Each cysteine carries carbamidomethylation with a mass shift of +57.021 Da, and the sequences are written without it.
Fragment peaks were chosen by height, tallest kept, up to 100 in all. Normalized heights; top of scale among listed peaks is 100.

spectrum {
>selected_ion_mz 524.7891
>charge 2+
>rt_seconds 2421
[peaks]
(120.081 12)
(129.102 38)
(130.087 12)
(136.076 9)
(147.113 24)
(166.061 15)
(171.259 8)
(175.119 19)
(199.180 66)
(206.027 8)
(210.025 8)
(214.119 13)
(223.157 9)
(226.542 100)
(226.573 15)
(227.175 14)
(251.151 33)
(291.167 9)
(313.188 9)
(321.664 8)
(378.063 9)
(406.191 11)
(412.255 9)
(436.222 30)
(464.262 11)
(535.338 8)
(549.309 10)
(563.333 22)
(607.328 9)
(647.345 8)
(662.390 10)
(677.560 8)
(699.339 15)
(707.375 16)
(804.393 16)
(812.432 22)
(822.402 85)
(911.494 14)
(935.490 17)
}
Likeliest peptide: LIDTGIGMTK, possible; or IIDTGIGMTK, possible
Mass alone cannot separate the I and L versions.
Assigned peaks, assuming the first:
129.102,y1-H2O
130.087,y1-NH3
147.113,y1
199.180,a2
227.175,b2
436.222,y4
549.309,y5
707.375,y7
804.393,y8-H2O
822.402,y8
935.490,y9
Further peaks fit a co-eluting peptide: LHVNVVVIGHVDSGK [z=3] - b2 251.151, y3 291.167, y4 406.191, b4 464.262, b5 563.333, y7 699.339, y9 911.494

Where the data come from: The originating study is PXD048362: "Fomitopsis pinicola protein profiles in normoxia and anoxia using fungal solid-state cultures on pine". The sample originates from Fomitopsis pinicola. Protease for the digest: trypsin. The instrument was Orbitrap Exploris 480.